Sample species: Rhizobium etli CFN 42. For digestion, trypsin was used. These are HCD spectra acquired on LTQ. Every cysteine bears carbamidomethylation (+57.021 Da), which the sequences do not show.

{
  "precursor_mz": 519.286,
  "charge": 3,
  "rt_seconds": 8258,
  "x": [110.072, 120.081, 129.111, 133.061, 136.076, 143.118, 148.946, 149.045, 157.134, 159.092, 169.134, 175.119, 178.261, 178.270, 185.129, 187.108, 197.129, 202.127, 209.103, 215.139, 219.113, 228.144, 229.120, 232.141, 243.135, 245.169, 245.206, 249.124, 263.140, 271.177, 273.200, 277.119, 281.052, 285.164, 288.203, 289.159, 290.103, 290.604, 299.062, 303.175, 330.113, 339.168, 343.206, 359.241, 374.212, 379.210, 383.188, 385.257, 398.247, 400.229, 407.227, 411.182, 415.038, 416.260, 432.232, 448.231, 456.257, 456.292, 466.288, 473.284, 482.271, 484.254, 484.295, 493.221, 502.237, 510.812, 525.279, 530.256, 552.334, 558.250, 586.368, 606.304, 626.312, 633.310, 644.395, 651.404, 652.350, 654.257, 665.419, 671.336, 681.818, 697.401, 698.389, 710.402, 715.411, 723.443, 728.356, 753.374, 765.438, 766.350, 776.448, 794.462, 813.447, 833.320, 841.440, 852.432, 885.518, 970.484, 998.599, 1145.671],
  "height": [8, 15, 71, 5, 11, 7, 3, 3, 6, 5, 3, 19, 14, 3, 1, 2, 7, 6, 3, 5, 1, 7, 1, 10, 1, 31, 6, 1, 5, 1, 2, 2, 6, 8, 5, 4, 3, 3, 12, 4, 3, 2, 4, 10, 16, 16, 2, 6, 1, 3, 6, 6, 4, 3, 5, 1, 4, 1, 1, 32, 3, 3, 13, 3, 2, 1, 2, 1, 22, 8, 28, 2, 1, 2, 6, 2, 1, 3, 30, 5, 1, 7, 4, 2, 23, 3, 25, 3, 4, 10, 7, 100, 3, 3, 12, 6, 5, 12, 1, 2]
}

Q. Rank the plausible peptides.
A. MAAHFLGIELNAIR
ID confidence: 99%

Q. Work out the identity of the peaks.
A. y1 +R = 175.119; y2 +I = 288.203; y3 +A = 359.241; y4 +N = 473.284; y5 +L = 586.368; y6 +E = 715.411; y8 +GI = 885.518; y9 +L = 998.599; y10 +F = 1145.671; b4 = 411.182; b5 +F = 558.250; b6 +L = 671.336; b7 +G = 728.356; b8 +I = 841.440; b9 +E = 970.484; y2-NH3 = 271.177; y4-NH3 = 456.257; y6-H2O = 697.401; y6-NH3 = 698.389; b12-NH3²⁺ = 626.312; a4 = 383.188; a5 = 530.256; a8 = 813.447; imm. H = 110.072; imm. F = 120.081

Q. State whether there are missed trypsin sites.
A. The peptide contains none.

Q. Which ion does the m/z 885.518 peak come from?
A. mz=885.518; ion=y8; description=the last 8 residues (GIELNAIR), charge 1+

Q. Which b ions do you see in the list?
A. b4, b5, b6, b7, b8 and b9.